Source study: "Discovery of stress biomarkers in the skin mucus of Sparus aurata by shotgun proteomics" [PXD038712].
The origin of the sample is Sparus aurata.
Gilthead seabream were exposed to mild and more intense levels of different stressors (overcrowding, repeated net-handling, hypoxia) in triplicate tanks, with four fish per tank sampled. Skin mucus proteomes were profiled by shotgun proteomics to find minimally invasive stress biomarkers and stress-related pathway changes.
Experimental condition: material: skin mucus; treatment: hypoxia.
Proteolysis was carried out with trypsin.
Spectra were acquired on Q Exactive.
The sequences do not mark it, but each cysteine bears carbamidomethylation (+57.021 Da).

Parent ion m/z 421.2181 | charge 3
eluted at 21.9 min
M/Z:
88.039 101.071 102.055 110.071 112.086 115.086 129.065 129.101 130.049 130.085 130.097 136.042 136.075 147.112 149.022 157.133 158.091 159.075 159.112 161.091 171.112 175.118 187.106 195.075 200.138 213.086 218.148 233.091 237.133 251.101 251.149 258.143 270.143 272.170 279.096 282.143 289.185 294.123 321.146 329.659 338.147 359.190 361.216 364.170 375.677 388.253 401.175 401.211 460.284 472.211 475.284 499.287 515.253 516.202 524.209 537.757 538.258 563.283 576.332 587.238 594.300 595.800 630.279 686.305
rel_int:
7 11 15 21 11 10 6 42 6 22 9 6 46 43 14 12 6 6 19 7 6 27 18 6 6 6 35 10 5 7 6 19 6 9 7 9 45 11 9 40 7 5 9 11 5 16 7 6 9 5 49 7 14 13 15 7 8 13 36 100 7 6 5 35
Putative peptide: ADREDVTSVAAK
Match confidence: 99%
Precursor mass error: +1.2 ppm
Matched intensity: 58%
Protein: Uncharacterized LOC115576412 (LOC115576412, A0A671WK44)
Residues: 1800-1811
Organism: Sparus aurata
Residues whose order the peaks leave open: D2-E4
Matched peaks: 88.039 imm(D); 102.055 imm(E); 112.086 imm(R-17); 129.101 y1-18; 130.085 y1-17; 147.112 y1; 159.075 a2; 159.112 int SV-28; 171.112 int VA; 187.106 int SV; 200.138 y2-18; 218.148 y2; 258.143 int SVA; 289.185 y3; 294.123 b5^2; 359.190 int TSVA; 388.253 y4; 401.175 int DRE; 472.211 b4; 475.284 y5; 516.202 int DRED; 576.332 y6; 587.238 b5; 595.800 y11^2; 686.305 b6